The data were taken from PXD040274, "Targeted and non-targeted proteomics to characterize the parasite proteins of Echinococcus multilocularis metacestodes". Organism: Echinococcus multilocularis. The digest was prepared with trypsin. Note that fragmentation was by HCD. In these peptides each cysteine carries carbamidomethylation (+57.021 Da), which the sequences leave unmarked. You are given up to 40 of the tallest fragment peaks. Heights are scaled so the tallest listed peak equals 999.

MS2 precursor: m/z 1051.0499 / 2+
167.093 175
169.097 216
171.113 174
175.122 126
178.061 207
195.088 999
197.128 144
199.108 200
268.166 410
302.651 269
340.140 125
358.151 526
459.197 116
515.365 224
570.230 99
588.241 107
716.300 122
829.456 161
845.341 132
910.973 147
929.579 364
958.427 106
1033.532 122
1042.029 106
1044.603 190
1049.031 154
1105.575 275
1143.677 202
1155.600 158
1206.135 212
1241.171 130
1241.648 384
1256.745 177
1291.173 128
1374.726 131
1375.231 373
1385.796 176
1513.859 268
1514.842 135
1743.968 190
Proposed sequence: GHYTEGAELVDSVLDVIRK
Probability correct: 45%
Next best: GHYTEGAELVDSVLDIVRK (45%)
More than one sequence is compatible with the scan.
Precursor neutral mass: 2100.085 Da
Peak labels for the first candidate: a2 at 167.093, b2 at 195.088, b3-H2O at 340.140, b3 at 358.151, b4 at 459.197, y4 at 515.365, b5-H2O at 570.230, b5 at 588.241, b7 at 716.300, b8 at 845.341, y8 at 929.579, b9 at 958.427, y9 at 1044.603, y10 at 1143.677, y11 at 1256.745, y12 at 1385.796, y14 at 1513.859